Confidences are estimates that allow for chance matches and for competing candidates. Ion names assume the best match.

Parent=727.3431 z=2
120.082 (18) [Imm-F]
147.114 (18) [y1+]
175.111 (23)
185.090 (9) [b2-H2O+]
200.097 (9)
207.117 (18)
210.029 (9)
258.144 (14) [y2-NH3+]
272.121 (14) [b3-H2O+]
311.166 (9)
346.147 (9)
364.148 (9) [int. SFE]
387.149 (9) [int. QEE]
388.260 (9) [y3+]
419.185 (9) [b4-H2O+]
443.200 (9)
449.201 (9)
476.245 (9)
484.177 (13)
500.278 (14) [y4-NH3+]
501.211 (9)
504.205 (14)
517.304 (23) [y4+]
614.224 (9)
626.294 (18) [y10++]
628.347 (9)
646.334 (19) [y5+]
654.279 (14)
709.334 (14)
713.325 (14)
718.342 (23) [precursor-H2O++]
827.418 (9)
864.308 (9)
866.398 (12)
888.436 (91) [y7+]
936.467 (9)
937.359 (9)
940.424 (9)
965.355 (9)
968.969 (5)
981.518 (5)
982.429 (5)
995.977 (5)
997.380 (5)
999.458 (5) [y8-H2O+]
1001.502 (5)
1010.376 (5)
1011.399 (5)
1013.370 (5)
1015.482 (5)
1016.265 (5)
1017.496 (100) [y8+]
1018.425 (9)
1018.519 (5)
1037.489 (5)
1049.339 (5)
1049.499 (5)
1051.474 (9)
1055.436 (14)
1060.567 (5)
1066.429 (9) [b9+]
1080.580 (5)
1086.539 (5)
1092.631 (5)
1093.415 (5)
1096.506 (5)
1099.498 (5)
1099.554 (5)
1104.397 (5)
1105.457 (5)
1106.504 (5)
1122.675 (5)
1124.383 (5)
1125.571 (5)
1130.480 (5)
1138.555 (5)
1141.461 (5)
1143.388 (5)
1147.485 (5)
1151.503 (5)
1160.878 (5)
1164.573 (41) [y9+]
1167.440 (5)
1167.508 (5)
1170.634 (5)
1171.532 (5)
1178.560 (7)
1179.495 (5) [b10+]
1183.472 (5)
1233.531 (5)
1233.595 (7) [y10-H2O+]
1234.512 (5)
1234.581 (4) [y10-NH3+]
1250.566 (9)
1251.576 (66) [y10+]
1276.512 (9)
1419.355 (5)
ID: TTSFENQEELQK
ID confidence: confident
Modified residues: none
Chemical formula: C61H96N16O25

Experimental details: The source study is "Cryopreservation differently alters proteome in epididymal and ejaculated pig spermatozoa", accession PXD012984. Sample species: Sus scrofa domesticus. Sample details: material: spermatozoa. Enzyme used for proteolysis: trypsin. Instrument used: TripleTOF 5600.